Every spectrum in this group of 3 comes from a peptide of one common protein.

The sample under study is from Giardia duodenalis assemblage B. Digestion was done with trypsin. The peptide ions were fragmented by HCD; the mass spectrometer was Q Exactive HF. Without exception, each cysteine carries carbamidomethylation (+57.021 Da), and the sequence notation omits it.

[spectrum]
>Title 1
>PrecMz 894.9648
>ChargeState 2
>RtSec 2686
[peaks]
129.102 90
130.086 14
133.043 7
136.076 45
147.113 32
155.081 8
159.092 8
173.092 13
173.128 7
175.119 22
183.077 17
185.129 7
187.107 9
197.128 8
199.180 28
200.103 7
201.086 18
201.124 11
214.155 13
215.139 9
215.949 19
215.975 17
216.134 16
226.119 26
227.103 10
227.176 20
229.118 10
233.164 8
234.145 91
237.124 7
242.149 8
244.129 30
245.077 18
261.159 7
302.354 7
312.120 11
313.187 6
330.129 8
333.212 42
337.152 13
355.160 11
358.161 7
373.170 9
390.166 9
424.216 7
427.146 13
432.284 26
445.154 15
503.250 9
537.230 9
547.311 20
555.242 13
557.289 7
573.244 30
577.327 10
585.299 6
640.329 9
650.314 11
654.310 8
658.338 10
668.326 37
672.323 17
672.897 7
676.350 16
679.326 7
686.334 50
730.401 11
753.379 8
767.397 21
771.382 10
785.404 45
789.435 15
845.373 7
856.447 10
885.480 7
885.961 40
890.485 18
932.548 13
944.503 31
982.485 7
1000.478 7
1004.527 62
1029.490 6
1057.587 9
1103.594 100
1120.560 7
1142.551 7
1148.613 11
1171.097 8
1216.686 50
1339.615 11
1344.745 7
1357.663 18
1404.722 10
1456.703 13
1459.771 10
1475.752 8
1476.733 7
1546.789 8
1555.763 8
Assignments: 129.102 y1-H2O, 130.086 y1-NH3, 147.113 y1, 173.092 a2, 183.077 b2-H2O, 187.107 internal VS, 197.128 internal TL-H2O, 201.086 b2, 215.139 internal TL, 216.134 y2-H2O, 234.145 y2, 244.129 internal DK, 245.077 internal ED, 312.120 b3-H2O, 330.129 b3, 333.212 y3, 355.160 internal EDK-H2O, 358.161 internal LED, 373.170 internal EDK, 427.146 b4-H2O, 432.284 y4, 445.154 b4, 547.311 y5, 555.242 b5-H2O, 557.289 b10^2, 573.244 b5, 658.338 y6-H2O, 668.326 b6-H2O, 672.897 y12^2, 676.350 y6, 679.326 b12^2, 686.334 b6, 730.401 y13^2, 767.397 b7-H2O, 785.404 b7, 789.435 y7, 885.961 prec-H2O^2, 890.485 y8, 982.485 b9-H2O, 1000.478 b9, 1004.527 y9, 1103.594 y10, 1216.686 y11, 1339.615 b12-H2O, 1357.663 b12, 1456.703 b13, 1555.763 b14
Potential peptides:
1) EAEDKIVNTLEDVVSK: very strong, 99%

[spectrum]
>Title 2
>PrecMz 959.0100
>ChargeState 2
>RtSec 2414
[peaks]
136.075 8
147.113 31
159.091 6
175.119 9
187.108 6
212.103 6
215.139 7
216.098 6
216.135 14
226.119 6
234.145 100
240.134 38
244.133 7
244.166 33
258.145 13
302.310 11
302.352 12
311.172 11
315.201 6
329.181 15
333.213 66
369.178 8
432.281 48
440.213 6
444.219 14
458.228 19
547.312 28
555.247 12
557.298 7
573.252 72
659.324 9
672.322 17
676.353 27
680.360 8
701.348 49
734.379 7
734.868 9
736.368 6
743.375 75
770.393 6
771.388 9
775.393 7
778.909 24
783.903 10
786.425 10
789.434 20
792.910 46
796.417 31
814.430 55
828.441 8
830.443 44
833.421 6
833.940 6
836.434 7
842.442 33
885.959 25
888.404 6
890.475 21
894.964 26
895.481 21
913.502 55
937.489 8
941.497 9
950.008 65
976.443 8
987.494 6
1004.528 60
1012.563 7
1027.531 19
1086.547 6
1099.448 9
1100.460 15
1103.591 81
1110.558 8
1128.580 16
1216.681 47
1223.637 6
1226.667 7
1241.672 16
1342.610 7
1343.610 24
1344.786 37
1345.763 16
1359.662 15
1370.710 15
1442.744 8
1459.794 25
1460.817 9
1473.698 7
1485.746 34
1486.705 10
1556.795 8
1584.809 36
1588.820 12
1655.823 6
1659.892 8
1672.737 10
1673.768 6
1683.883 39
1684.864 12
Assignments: 147.113 y1, 187.108 internal VS, 215.139 internal TL, 216.098 internal NT, 216.135 y2-H2O, 234.145 y2, 240.134 b2-H2O, 258.145 b2, 311.172 b3-H2O, 315.201 y3-H2O, 329.181 b3, 333.213 y3, 432.281 y4, 440.213 b4-H2O, 458.228 b4, 547.312 y5, 555.247 b5-H2O, 573.252 b5, 659.324 y6-NH3, 676.353 y6, 701.348 b6, 734.379 b13-H2O^2, 734.868 b13-NH3^2, 743.375 b13^2, 783.903 b14-H2O^2, 789.434 y7, 792.910 b14^2, 796.417 b7-H2O, 814.430 b7, 830.443 y15^2, 833.940 b15-NH3^2, 842.442 b15^2, 885.959 b16^2, 890.475 y8, 894.964 y16^2, 895.481 b8-H2O, 913.502 b8, 950.008 prec-H2O^2, 987.494 y9-NH3, 1004.528 y9, 1027.531 b9, 1103.591 y10, 1128.580 b10, 1216.681 y11, 1241.672 b11, 1344.786 y12, 1370.710 b12, 1459.794 y13, 1485.746 b13, 1584.809 b14, 1588.820 y14, 1659.892 y15, 1683.883 b15
Potential peptides:
1) KEAEDKIVNTLEDVVSK: very strong, 99%

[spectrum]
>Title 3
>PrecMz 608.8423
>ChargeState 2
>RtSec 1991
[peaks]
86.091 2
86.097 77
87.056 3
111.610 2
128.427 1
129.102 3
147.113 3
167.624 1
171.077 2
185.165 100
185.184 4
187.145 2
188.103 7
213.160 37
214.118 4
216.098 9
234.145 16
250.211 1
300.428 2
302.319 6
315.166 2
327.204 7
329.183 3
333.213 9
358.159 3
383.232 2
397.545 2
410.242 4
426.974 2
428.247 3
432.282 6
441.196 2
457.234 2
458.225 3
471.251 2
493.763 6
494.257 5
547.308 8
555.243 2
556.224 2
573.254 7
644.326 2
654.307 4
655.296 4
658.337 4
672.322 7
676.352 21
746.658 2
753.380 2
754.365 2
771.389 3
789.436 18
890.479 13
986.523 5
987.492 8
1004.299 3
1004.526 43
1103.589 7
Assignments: 86.097 immonium L/I, 87.056 immonium N, 129.102 y1-H2O, 147.113 y1, 185.165 a2, 188.103 internal NT-CO, 213.160 b2, 214.118 internal VN, 216.098 internal NT, 234.145 y2, 315.166 internal VNT, 327.204 b3, 329.183 internal NTL, 333.213 y3, 358.159 internal LED, 410.242 b4-H2O, 428.247 b4, 432.282 y4, 458.225 internal NTLE, 493.763 y9-H2O^2, 494.257 y9-NH3^2, 547.308 y5, 658.337 y6-H2O, 676.352 y6, 789.436 y7, 890.479 y8, 986.523 y9-H2O, 987.492 y9-NH3, 1004.526 y9, 1103.589 y10
Potential peptides:
1) IVNTLEDVVSK: very strong, 99%

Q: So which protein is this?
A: Beta-giardin (QR46_3382, A0A132NR71).

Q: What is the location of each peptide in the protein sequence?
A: KEAEDKIVNTLEDVVSK (255-271), EAEDKIVNTLEDVVSK (256-271), IVNTLEDVVSK (261-271).

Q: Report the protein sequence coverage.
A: That is 17 of 282 residues, so 6%.